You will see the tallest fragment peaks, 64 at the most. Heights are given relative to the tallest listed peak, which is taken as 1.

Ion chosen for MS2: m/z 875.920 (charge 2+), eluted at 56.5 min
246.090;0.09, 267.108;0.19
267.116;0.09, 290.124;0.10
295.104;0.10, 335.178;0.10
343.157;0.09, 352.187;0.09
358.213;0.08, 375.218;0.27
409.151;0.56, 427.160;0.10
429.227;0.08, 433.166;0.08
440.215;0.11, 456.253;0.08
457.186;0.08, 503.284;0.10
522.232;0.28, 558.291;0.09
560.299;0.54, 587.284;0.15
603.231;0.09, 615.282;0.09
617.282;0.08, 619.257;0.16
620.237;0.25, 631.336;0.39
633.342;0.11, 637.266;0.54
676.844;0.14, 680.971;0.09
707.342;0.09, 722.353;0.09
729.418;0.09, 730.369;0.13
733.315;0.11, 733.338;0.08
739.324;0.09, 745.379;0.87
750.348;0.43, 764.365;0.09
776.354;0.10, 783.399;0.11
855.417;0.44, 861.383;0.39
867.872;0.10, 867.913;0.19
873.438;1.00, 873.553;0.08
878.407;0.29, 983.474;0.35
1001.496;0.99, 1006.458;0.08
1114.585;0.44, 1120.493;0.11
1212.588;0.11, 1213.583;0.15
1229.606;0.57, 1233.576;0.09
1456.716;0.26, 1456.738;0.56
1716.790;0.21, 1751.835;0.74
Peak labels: 375.218 y3 +DLK, 503.284 y4 +Q, 560.299 y5 +G, 631.336 y6 +A, 745.379 y7 +N, 873.438 y8 +Q, 1001.496 y9 +Q, 1114.585 y10 +L, 1229.606 y11 +D, 1456.738 y13 +NL, 295.104 b2 +YM, 409.151 b3 +N, 522.232 b4 +L, 637.266 b5 +D, 750.348 b6 +L, 878.407 b7 +Q, 1006.458 b8 +Q, 1120.493 b9 +N, 855.417 y8-H2O, 983.474 y9-H2O, 1212.588 y11-NH3, 619.257 b5-H2O, 620.237 b5-NH3, 733.315 b6-NH3, 861.383 b7-NH3, 267.116 a2, 722.353 a6, 246.090 internal-MN, 343.157 internal-NLD, 1213.583 y11-NH3 M+1
First choice: YMNLDLQQNAGQDLK (prob. 0.99)
Monoisotopic mass: 1749.8356 Da | Explained intensity: 71% | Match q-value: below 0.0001 | From protein: Carboxylic ester hydrolase (ces3, A0A6P6RBN3) | Position in protein: 514-528 | Precursor neutral mass: 1749.825 Da | Stretches of unproven order: Y1-M2, D13-K15

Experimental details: The proteins had been digested by trypsin. Acquired on timsTOF Pro.